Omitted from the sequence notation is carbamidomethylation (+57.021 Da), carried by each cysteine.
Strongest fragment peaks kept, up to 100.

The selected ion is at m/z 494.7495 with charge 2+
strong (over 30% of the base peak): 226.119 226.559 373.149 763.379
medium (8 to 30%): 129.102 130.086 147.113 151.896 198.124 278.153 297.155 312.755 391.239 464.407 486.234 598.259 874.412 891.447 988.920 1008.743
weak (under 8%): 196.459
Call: PQAWDIMK
Certainty: 0.99
Other candidates: none
Mods: none | Formula: C45H69N11O12S | Calculated mass: 987.4848 Da | Precursor neutral mass: 987.484 Da | Cleavage: one end was not made by the enzyme
Peaks accounted for:
- 226.119: b2
- 373.149: int(AWD)
- 763.379: y6
- 278.153: y2
- 147.113: y1
- 598.259: b5
- 874.412: y7-NH3
- 130.086: y1-NH3
- 297.155: b3
- 129.102: y1-H2O
- 486.234: prec-NH3++
- 391.239: y3
- 891.447: y7
- 198.124: a2

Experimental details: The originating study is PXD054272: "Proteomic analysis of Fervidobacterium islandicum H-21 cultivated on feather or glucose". The sample was taken from Fervidobacterium islandicum. Conditions of this sample: strain: H-21; genome: CP126499. Digestion was done with trypsin. Tandem mass spectra were obtained on Orbitrap Exploris 480.